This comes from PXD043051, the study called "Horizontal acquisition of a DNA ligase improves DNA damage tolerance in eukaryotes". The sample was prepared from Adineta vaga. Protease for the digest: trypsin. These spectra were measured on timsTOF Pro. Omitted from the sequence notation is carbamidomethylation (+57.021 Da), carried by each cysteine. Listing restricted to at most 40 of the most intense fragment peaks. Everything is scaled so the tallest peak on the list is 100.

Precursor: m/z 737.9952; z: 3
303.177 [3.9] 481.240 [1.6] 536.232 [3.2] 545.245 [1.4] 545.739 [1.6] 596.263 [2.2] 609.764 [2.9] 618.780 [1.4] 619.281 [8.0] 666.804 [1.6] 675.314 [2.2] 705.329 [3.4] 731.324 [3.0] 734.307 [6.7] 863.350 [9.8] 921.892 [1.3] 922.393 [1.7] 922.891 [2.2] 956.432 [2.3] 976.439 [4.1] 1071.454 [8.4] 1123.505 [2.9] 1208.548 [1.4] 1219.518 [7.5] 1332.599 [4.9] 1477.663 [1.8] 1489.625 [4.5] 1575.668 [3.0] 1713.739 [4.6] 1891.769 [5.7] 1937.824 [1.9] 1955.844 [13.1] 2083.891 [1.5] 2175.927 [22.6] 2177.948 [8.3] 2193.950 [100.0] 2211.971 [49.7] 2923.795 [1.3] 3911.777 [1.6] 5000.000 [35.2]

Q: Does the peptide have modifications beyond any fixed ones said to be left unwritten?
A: No.

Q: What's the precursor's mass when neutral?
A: 2210.964 Da, the result of (m/z minus 1.00728) times 3.

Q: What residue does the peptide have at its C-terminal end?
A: The residue is arginine (R).

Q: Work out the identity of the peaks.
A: 303.18 [y2], 619.28 [y5], 734.31 [y6], 863.35 [y7], 976.44 [y8], 1123.51 [y9], 1489.63 [y12], 1713.74 [y14], 921.89 [y15++], 1955.84 [y16], 2083.89 [y17], 545.25 [b9++], 618.78 [b10++], 675.31 [b11++], 1937.82 [y16-H2O], 481.24 [b4-H2O], 705.33 [b6-H2O], 956.43 [b8-H2O], 1071.45 [b9-H2O], 536.23 [b9-H2O++], 1219.52 [b10-NH3], 609.76 [b10-H2O++], 1332.60 [b11-NH3], 666.80 [b11-NH3++], 731.32 [b12-NH3++], 1575.67 [b13-H2O], 1891.77 [b16-H2O], 2211.97 [p], 922.39 [y15++ 13C], 922.89 [y15++ 13C2]

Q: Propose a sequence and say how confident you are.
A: {"QQLESHHNDFLEDNSDQR": "99%"}

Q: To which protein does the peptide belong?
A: SWI/SNF Subunit INI1 DNA binding domain-containing protein (EDS130_LOCUS8400, A0A813XUJ2, Adineta ricciae), residues 244 to 261 (not unique: other genes encoding it, 8).